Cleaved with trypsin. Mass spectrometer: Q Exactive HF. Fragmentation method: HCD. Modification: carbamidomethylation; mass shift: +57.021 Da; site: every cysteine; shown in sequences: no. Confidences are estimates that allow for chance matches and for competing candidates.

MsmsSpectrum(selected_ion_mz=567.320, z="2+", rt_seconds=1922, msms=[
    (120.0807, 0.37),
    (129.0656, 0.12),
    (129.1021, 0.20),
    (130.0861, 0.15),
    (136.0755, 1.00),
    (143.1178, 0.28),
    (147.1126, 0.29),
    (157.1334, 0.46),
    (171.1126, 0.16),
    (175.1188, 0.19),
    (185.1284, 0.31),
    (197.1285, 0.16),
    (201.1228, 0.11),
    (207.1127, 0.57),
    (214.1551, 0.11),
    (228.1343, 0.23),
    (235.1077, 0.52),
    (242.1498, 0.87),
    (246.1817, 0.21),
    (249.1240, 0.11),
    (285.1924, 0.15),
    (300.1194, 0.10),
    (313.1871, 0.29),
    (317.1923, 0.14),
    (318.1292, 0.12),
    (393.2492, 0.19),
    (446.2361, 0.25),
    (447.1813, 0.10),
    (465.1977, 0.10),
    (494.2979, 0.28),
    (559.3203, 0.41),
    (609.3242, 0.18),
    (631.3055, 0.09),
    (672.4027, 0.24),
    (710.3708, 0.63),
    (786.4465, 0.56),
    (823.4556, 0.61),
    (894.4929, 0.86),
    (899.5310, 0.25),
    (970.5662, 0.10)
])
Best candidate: YAINLIEAAR
Probability: 99%
PTMs: none
Theoretical neutral mass: 1132.6241 Da
Matched intensity: 35%
Cleavages seen: 8 of 9
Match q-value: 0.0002
Neutral mass: 1132.625 Da
Ion assignments:
m/z 136.0755: immonium Y
m/z 207.1127: a2
m/z 786.4465: y7
m/z 235.1077: b2
m/z 559.3203: y5
m/z 899.5310: y8
m/z 446.2361: y4
m/z 672.4027: y6
m/z 175.1188: y1
m/z 317.1923: y3
m/z 970.5662: y9